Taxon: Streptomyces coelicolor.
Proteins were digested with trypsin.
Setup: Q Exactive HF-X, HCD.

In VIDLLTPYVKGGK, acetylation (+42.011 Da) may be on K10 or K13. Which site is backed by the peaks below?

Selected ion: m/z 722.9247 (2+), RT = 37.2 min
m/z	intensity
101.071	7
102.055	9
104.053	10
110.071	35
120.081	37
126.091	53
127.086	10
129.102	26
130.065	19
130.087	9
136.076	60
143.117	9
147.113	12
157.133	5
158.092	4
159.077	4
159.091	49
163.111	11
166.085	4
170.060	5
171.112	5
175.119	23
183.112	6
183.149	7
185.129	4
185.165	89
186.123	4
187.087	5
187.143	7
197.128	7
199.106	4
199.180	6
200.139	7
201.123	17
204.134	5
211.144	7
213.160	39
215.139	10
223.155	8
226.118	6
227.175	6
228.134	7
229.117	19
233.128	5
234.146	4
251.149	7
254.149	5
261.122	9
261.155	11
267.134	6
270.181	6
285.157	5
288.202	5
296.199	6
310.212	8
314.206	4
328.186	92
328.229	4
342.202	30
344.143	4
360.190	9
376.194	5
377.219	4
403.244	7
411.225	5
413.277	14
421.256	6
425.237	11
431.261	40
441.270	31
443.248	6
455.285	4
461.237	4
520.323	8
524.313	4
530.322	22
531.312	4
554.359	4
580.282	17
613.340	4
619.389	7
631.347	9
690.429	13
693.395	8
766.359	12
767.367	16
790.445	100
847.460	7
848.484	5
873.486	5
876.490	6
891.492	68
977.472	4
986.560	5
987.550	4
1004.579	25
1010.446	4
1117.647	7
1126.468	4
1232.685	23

For y1 at 147.113, y2 at 204.134 and y3 at 261.155, K10 gives a match and placement on K13 gives none. The modification is located at K10, i.e. VIDLLTPYVK[Acetyl]GGK.

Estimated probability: 99%
Ion assignments: imm K(ac)-NH3 = 126.091, y1-H2O = 129.102, y1-NH3 = 130.087, imm Y = 136.076, imm K(ac) = 143.117, y1 = 147.113, internal-TP-CO = 171.112, a2 = 185.165, y2-H2O = 186.123, internal-LT-CO = 187.143, internal-LT-H2O = 197.128, internal-TP = 199.106, internal-LL-CO = 199.180, internal-K[Acetyl]G-CO = 200.139, internal-ID-CO = 201.123, y2 = 204.134, b2 = 213.160, internal-LT = 215.139, internal-LL = 227.175, internal-K[Acetyl]G = 228.134, internal-ID = 229.117, internal-PY-CO = 233.128, internal-PY = 261.122, y3 = 261.155, internal-VK[Acetyl] = 270.181, internal-K[Acetyl]GG = 285.157, b3 = 328.186, internal-IDL = 342.202, internal-PYV = 360.190, a4 = 413.277, y4 = 431.261, b4 = 441.270, internal-DLLT = 443.248, internal-IDLL = 455.285, internal-TPYV = 461.237, b5 = 554.359, y6 = 693.395, y7 = 790.445, y8-H2O = 873.486, y8 = 891.492, y9-H2O = 986.560, y9-NH3 = 987.550, y9 = 1004.579, y11 = 1232.685